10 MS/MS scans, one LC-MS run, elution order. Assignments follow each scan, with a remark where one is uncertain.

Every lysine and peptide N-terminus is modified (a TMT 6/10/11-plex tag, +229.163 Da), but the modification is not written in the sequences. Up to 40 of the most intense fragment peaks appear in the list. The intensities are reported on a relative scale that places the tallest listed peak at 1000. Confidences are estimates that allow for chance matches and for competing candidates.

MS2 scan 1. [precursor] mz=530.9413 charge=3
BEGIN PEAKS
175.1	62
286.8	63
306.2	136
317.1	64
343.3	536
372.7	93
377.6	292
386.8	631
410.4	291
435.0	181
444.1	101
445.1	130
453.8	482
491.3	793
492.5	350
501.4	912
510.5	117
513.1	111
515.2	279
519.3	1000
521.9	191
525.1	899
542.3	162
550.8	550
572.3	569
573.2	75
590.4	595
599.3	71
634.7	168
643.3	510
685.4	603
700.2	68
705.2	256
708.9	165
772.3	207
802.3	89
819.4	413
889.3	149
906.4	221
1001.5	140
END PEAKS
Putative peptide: VDQLSNDVNAMR
Est. probability: 0.99
Next best: none close
Annotated peaks: 175.1 is y1; 306.2 is y2; 491.3 is y4; 590.4 is y5; 705.2 is y6; 819.4 is y7; 410.4 is y7^2; 906.4 is y8; 453.8 is y8^2; 510.5 is y9^2; 572.3 is b3; 685.4 is b4; 772.3 is b5; 1001.5 is b7; 501.4 is b7^2; 550.8 is b8^2; 643.3 is b10^2; 708.9 is b11^2; 802.3 is y7-NH3; 444.1 is b2 or b6^2; 445.1 is y8-NH3^2 or y8-H2O^2; 525.1 is precursor-H2O^3

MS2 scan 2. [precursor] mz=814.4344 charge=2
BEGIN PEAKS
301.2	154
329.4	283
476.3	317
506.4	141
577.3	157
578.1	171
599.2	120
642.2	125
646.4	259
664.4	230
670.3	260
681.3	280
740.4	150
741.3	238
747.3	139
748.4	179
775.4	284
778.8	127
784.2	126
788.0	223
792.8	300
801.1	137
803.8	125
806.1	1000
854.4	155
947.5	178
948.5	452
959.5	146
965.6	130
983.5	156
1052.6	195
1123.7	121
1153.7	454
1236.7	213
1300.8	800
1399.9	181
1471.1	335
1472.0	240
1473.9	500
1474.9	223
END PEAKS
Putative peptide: YIYALGGNEAATR
Est. probability: 0.75
Next best: other, 0.25
Annotated peaks: 775.4 is y8; 959.5 is y10; 506.4 is b2; 740.4 is b4

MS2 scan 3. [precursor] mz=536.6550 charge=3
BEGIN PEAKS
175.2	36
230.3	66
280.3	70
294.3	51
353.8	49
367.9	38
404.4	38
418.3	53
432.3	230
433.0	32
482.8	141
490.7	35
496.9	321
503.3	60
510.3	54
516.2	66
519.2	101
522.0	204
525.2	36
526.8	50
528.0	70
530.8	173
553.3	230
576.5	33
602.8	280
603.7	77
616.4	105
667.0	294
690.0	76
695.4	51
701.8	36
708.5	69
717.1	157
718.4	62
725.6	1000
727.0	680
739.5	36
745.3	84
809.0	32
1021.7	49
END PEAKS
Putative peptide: KFEELVQTR
Est. probability: 0.99
Next best: none close
Annotated peaks: 175.2 is y1; 404.4 is y3; 503.3 is y4; 616.4 is y5; 745.3 is y6; 1021.7 is y8; 294.3 is b1^2; 367.9 is b2^2; 432.3 is b3^2; 496.9 is b4^2; 553.3 is b5^2; 602.8 is b6^2; 667.0 is b7^2; 708.5 is b8-H2O^2; 530.8 is precursor-H2O^3

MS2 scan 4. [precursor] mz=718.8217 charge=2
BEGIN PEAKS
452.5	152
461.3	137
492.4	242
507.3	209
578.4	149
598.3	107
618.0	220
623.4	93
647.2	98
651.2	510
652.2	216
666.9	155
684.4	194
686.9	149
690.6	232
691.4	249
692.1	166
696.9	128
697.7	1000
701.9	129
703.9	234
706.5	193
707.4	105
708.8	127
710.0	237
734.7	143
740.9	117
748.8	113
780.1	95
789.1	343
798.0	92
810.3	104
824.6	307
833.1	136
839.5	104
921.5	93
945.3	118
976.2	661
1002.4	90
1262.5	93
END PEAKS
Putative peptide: FDMSEYMER
Est. probability: 0.90
Next best: none close
Annotated peaks: 598.3 is y4; 945.3 is y7; 492.4 is b2; 623.4 is b3; 839.5 is b5; 1002.4 is b6; 1262.5 is b8; 710.0 is precursor-H2O^2

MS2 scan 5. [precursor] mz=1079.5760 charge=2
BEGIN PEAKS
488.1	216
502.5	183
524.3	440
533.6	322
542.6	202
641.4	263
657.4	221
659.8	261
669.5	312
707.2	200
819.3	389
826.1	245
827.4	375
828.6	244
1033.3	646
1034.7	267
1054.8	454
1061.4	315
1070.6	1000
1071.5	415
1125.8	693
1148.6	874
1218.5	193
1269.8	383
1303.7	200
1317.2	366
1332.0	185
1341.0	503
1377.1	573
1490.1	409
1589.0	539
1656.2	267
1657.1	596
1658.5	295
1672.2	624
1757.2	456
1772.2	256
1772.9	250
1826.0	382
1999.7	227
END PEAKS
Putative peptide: ATPAVINNDGLNYVPTNR
Est. probability: 0.90
Next best: none close
Annotated peaks: 1148.6 is y10; 1377.1 is y12; 1490.1 is y13; 1589.0 is y14; 1757.2 is y16; 669.5 is b5; 1125.8 is b9; 1672.2 is b14; 542.6 is a4; 1070.6 is precursor-H2O^2

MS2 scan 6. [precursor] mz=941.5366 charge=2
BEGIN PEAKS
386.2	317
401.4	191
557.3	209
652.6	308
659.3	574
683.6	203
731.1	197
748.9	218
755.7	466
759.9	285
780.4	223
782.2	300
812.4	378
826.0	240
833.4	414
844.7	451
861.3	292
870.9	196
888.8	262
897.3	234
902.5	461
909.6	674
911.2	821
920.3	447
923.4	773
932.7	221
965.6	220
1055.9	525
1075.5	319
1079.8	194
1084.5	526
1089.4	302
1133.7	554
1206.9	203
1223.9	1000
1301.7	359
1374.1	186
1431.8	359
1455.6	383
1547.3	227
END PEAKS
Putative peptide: GVSADQISIVSYGK
Est. probability: 0.90
Next best: none close
Annotated peaks: 782.2 is y5; 1223.9 is y9; 748.9 is y12^2; 386.2 is b2; 659.3 is b5; 965.6 is y7-NH3; 932.7 is precursor-H2O^2

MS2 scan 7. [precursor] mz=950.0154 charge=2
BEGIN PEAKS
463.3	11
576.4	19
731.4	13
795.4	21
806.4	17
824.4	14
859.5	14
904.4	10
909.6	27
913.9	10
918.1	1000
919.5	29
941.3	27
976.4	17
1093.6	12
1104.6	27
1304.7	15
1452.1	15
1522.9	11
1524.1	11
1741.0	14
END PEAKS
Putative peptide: M[Oxidation]AFAEQGITELSK
Est. probability: 0.90
Next best: none close
Annotated peaks: 463.3 is y2; 576.4 is y3; 919.5 is y6; 1104.6 is y8; 795.4 is b5; 1093.6 is b8

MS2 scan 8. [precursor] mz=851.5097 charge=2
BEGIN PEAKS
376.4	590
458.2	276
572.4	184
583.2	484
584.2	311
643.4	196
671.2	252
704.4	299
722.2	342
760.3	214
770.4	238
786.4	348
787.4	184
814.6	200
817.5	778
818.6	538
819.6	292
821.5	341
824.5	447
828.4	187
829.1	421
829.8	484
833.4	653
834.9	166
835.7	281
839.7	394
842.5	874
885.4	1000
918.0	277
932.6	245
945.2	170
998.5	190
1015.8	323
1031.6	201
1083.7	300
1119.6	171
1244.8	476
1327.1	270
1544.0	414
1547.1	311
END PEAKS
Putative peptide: VEGGVVDLNTLK
Est. probability: 0.99
Next best: none close
Annotated peaks: 376.4 is y1; 704.4 is y4; 817.5 is y5; 932.6 is y6; 1031.6 is y7; 1244.8 is y10; 458.2 is b2; 671.2 is b5; 770.4 is b6; 885.4 is b7; 998.5 is b8; 643.4 is a5; 572.4 is b4 or y3-H2O; 842.5 is precursor-H2O^2

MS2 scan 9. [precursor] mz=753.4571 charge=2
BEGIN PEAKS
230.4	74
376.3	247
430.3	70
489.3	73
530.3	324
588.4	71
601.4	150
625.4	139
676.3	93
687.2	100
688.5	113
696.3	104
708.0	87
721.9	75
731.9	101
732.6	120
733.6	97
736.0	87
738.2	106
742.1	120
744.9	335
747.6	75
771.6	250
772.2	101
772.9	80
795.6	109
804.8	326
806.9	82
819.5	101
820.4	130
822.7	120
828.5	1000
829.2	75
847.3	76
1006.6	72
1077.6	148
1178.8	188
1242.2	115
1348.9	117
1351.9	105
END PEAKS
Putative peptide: VTASVGSWIK
Est. probability: 0.99
Next best: none close
Annotated peaks: 376.3 is y1; 489.3 is y2; 819.5 is y5; 430.3 is b2; 588.4 is b4; 687.2 is b5; 744.9 is precursor-H2O^2

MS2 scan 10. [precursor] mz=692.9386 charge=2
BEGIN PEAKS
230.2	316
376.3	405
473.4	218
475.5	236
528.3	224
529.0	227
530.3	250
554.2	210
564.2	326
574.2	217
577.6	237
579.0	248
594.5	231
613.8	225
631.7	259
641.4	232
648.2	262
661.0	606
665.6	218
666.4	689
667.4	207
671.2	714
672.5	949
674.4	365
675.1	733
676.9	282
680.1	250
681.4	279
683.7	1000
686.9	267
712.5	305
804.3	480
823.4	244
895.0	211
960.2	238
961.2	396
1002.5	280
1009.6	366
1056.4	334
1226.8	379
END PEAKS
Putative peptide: IGAGPWVVK
Est. probability: 0.90
Next best: none close
Annotated peaks: 376.3 is y1; 475.5 is y2; 574.2 is y3; 528.3 is b4; 1009.6 is b8; 683.7 is precursor-H2O^2

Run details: Protease for the digest: trypsin. Recorded with CID fragmentation (instrument: Orbitrap Fusion Lumos). Low-resolution MS/MS; allow 0.5 m/z on fragment masses.